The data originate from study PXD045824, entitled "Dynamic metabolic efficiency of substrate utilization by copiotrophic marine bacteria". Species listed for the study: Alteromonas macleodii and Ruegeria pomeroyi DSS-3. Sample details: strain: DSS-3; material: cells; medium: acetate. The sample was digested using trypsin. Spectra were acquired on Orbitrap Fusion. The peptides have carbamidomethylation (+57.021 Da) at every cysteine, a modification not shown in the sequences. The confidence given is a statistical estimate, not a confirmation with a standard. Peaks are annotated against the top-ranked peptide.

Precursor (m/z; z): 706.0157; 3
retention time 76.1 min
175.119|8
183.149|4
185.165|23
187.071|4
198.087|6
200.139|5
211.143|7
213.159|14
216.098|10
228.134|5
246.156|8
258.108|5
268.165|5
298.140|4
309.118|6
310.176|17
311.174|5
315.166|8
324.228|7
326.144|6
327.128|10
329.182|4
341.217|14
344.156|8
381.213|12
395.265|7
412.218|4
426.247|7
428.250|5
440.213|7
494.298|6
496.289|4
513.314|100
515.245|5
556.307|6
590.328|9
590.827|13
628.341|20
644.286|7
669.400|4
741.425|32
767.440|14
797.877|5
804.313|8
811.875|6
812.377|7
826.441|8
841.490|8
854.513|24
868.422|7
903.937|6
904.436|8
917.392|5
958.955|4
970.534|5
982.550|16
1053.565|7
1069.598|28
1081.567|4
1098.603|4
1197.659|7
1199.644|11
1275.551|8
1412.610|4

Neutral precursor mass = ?
First m/z − 1.00728, then × 3: 2115.025 Da.

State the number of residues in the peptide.
The peptide has 18 residues.

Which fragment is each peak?
y_2 = 310.176; y_3 = 381.213; y_4 = 494.298; y_7 = 841.490; y_8 = 970.534; y_9 = 1098.603; y_10 = 1199.644; y_16++ = 958.955; b_2 = 200.139; b_3 = 315.166; b_5 = 515.245; b_6 = 644.286; b_7 = 804.313; b_8 = 917.392; b_11 = 1275.551; b_12 = 1412.610; b_14++ = 811.875; b_15++ = 868.422; b_16++ = 903.937; y_9-NH3 = 1081.567; b_3-NH3 = 298.140; int(ADA) = 258.108; int(PLL) = 324.228; int(PLLA) = 395.265; b_14++ isotope = 812.377; b_16++ isotope = 904.436

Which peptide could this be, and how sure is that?
  KADAEECLTQEHPLLAYK (confidence 0.99)
Likely interfering peptide: LVQSQIIDPAVAR, 2+, precursor 705.41. Ions: y_1 = 175.119; b_2 = 213.159; y_2 = 246.156; b_3 = 341.217; b_4 = 428.250; y_5 = 513.314; b_5 = 556.307; y_6 = 628.341; y_7 = 741.425; y_8 = 854.513; y_10 = 1069.598; y_11 = 1197.659